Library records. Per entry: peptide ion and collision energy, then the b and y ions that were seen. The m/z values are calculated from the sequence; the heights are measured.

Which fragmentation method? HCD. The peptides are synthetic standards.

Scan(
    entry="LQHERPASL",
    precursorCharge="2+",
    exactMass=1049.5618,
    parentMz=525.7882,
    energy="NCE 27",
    peak_mz=[110.071, 132.102, 219.134, 242.150, 379.209, 387.224, 405.217, 416.725, 460.241, 469.246, 543.325, 664.353, 672.367, 809.426, 832.442, 919.474, 937.485],
    height=[56, 22, 33, 244, 111, 78, 1000, 78, 278, 167, 100, 89, 244, 944, 33, 11, 33],
    assignment=["imm. H", "y1", "y2", "b2", "b3", "y4", "y7²⁺", "b7²⁺", "b8²⁺", "y8²⁺", "y5", "b5", "y6", "y7", "b7", "b8", "y8"]
)

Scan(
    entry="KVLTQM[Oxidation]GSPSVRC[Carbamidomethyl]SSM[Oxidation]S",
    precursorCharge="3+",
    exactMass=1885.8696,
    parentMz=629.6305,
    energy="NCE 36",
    peak_mz=[106.050, 228.171, 253.085, 285.684, 340.117, 341.255, 359.202, 387.713, 431.229, 442.302, 513.721, 570.361, 650.856, 717.396, 730.871, 743.281, 774.387, 817.903, 842.349, 861.450, 879.895, 891.421, 929.382, 1026.434, 1170.488],
    height=[774, 322, 613, 129, 97, 742, 645, 161, 355, 226, 548, 581, 97, 161, 97, 226, 484, 322, 161, 322, 65, 97, 226, 1000, 65],
    assignment=["y1", "b2", "y2", "b5²⁺", "y3", "b3", "b6²⁺", "b7²⁺", "b8²⁺", "b4", "y9²⁺", "b5", "b12²⁺", "b6", "b13²⁺", "y6", "b14²⁺", "b15²⁺", "y7", "b8", "y16²⁺", "b16²⁺", "y8", "y9", "y11"]
)

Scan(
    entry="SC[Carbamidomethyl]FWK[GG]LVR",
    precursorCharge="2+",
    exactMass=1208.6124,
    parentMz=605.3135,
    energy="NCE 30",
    peak_mz=[175.119, 248.070, 274.187, 387.271, 395.138, 408.248, 481.782, 561.797, 581.218, 629.409, 815.489, 823.356, 936.440, 962.557, 1035.508],
    height=[220, 530, 160, 230, 170, 60, 170, 110, 50, 440, 690, 40, 30, 1000, 30],
    assignment=["y1", "b2", "y2", "y3", "b3", "y5²⁺", "y6²⁺", "y7²⁺", "b4", "y4", "y5", "b5", "b6", "y6", "b7"]
)

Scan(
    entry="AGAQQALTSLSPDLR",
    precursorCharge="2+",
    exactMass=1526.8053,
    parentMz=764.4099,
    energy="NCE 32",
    peak_mz=[129.066, 175.119, 200.103, 288.203, 328.162, 403.230, 456.220, 500.283, 501.285, 527.257, 587.315, 640.341, 700.399, 741.389, 787.431, 888.479, 1001.563, 1072.600, 1200.658, 1328.717],
    height=[100, 110, 370, 830, 340, 20, 140, 320, 40, 180, 430, 70, 220, 40, 540, 1000, 790, 730, 380, 20],
    assignment=["b2", "y1", "b3", "y2", "b4", "y3", "b5", "y4", "y9²⁺", "b6", "y5", "b7", "y6", "b8", "y7", "y8", "y9", "y10", "y11", "y12"]
)

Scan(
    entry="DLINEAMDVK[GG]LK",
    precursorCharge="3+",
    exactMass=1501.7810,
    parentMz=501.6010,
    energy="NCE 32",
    peak_mz=[147.113, 229.118, 260.197, 301.205, 342.202, 424.239, 456.245, 502.335, 524.279, 581.300, 585.288, 601.403, 637.842, 716.430, 847.471, 902.392, 918.508, 1047.550, 1161.593],
    height=[230, 1000, 280, 40, 130, 30, 80, 770, 70, 80, 230, 550, 530, 870, 640, 30, 520, 270, 120],
    assignment=["y1", "b2", "y2", "y4²⁺", "b3", "y6²⁺", "b4", "y3", "y8²⁺", "y9²⁺", "b5", "y4", "y10²⁺", "y5", "y6", "b8", "y7", "y8", "y9"]
)

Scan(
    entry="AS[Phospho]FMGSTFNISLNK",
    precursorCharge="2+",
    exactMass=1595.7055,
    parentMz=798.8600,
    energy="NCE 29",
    peak_mz=[147.113, 239.043, 261.156, 374.240, 386.111, 461.272, 574.356, 606.308, 679.842, 688.399, 835.467, 936.515, 1023.547, 1080.568, 1211.609, 1358.677],
    height=[40, 20, 190, 100, 60, 380, 100, 40, 20, 120, 240, 280, 220, 1000, 320, 20],
    assignment=["y1", "b2", "y2", "y3", "b3", "y4", "y5", "y11²⁺", "y12²⁺", "y6", "y7", "y8", "y9", "y10", "y11", "y12"]
)

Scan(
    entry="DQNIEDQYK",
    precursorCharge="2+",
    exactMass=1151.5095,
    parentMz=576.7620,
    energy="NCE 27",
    peak_mz=[147.113, 244.093, 310.176, 358.136, 398.198, 438.235, 455.219, 471.220, 519.249, 553.262, 600.262, 682.304, 795.388, 909.431, 1006.411],
    height=[100, 880, 150, 420, 10, 100, 10, 120, 20, 320, 40, 930, 420, 1000, 10],
    assignment=["y1", "b2", "y2", "b3", "y6²⁺", "y3", "y7²⁺", "b4", "y8²⁺", "y4", "b5", "y5", "y6", "y7", "b8"]
)

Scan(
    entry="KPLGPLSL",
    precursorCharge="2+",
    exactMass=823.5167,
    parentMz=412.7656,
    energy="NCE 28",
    peak_mz=[132.102, 219.134, 226.155, 247.160, 303.702, 332.218, 339.239, 347.218, 396.261, 429.271, 486.292, 493.313, 599.376, 606.397, 693.429, 696.429],
    height=[610, 820, 60, 30, 10, 10, 170, 60, 240, 20, 40, 120, 10, 1000, 730, 20],
    assignment=["y1", "y2", "b2", "b5²⁺", "b6²⁺", "y3", "b3", "b7²⁺", "b4", "y4", "y5", "b5", "y6", "b6", "b7", "y7"]
)

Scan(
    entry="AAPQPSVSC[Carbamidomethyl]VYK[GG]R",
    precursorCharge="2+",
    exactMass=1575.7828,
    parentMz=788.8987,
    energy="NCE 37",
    peak_mz=[143.081, 175.119, 240.134, 368.193, 417.257, 463.729, 580.320, 605.306, 679.389, 839.419, 926.451, 1025.520, 1112.552, 1209.604, 1337.663, 1434.716],
    height=[10, 80, 20, 20, 30, 10, 70, 70, 40, 80, 270, 100, 150, 1000, 40, 20],
    assignment=["b2", "y1", "b3", "b4", "y2", "y6²⁺", "y3", "y9²⁺", "y4", "y5", "y6", "y7", "y8", "y9", "y10", "y11"]
)

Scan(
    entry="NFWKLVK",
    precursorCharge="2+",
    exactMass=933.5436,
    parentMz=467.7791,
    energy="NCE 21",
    peak_mz=[147.113, 246.181, 262.119, 337.223, 359.265, 410.758, 448.198, 487.360, 576.293, 673.440, 689.377, 788.445, 820.508],
    height=[350, 130, 330, 20, 110, 390, 100, 130, 20, 1000, 100, 250, 70],
    assignment=["y1", "y2", "b2", "y5²⁺", "y3", "y6²⁺", "b3", "y4", "b4", "y5", "b5", "b6", "y6"]
)